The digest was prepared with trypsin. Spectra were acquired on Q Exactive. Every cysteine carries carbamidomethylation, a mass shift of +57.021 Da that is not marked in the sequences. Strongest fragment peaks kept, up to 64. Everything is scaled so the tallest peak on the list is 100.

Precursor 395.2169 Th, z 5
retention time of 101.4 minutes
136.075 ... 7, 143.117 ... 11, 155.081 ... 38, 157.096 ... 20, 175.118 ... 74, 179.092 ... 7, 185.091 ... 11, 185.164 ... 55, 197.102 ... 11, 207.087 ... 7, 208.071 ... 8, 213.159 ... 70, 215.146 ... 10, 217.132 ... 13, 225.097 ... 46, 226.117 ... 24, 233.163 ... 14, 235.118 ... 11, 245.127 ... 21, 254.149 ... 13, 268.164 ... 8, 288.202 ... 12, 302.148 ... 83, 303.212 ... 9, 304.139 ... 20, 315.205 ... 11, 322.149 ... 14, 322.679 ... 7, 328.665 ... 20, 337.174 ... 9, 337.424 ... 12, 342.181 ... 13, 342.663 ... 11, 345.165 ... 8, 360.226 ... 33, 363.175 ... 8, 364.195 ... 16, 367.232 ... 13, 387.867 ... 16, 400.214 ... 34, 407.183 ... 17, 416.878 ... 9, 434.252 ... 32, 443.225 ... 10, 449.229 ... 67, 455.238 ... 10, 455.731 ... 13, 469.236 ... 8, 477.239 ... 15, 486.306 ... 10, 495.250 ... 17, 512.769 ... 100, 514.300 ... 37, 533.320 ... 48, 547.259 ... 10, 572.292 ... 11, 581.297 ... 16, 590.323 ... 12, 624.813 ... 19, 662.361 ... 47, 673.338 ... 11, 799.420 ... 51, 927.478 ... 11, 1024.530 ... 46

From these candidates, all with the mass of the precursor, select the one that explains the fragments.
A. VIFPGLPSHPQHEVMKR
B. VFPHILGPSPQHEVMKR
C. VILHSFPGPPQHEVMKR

A (VIFPGLPSHPQHEVMKR).

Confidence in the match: 99%
Ions assigned:
mz,ion
175.118,y1
303.212,y2
434.252,y3
533.320,y4
662.361,y5
799.420,y6
400.214,y6++
927.478,y7
1024.530,y8
512.769,y8++
342.181,y8+++
581.297,y9++
387.867,y9+++
624.813,y10++
416.878,y10+++
673.338,y11++
449.229,y11+++
213.159,b2
360.226,b3
514.300,b5
322.679,y5-H2O++
455.238,y7-H2O++
455.731,y7-NH3++
572.292,y9-H2O++
185.164,a2
486.306,a5
155.081,internal PG
157.096,internal PS-CO
185.091,internal PS
197.102,internal SH-CO
207.087,internal SH-H2O
217.132,internal FP-CO
225.097,internal SH
226.117,internal PQ
235.118,internal HP
245.127,internal FP
268.164,internal PGL
302.148,internal FPG
304.139,internal PSH-H2O
322.149,internal PSH
363.175,internal HPQ
547.259,internal PSHPQ